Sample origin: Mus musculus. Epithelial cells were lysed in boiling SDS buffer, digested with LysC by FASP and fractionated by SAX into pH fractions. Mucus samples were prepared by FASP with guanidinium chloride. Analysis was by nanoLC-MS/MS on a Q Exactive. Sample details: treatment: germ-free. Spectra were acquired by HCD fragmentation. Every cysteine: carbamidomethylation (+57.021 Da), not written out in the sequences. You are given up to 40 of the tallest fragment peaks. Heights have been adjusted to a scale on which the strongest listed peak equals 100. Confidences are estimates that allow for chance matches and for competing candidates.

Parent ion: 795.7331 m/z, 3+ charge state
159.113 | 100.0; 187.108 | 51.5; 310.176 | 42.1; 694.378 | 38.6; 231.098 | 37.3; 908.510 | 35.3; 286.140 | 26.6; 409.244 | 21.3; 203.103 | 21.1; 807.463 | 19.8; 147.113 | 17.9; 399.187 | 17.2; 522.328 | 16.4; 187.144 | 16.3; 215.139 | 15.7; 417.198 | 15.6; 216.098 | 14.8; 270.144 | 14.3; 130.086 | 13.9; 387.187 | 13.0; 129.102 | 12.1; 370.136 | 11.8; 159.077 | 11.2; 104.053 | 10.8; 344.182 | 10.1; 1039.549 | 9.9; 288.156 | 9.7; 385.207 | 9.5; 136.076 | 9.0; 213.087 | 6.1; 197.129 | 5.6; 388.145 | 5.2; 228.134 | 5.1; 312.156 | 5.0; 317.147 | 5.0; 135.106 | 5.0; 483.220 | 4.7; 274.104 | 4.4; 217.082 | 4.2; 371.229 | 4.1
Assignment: SVTELNGDTITNTMTLGDIVYK (prob. 99%)
Molecular formula: C102H169N25O38S
Calculated mass: 2384.1781 Da
Precursor mass error: -0.3 ppm
Protein: Fatty acid-binding protein, liver (Fabp1, P12710)
Observed mass: 2384.177 Da
Order not fixed by the main ion series: S1-V2, L5-T13, G17-D18
Annotation: 147.113 = y1 | 310.176 = y2 | 409.244 = y3 | 522.328 = y4 | 694.378 = y6 | 807.463 = y7 | 908.510 = y8 | 1039.549 = y9 | 187.108 = b2 | 288.156 = b3 | 417.198 = b4 | 129.102 = y1-H2O | 130.086 = y1-NH3 | 270.144 = b3-H2O | 399.187 = b4-H2O | 159.113 = a2 | 187.144 = internal-TI-CO | 197.129 = internal-TI-H2O | 203.103 = internal-TE-CO | 213.087 = internal-TE-H2O | 215.139 = internal-TI | 216.098 = internal-TN | 217.082 = internal-DT | 228.134 = internal-LN | 231.098 = internal-TE | 274.104 = internal-GDT | 286.140 = internal-LGD | 317.147 = internal-TNT | 344.182 = internal-TEL | 385.207 = internal-GDIV | 387.187 = internal-GDTI | 388.145 = internal-NGDT | 104.053 = M immonium | 136.076 = Y immonium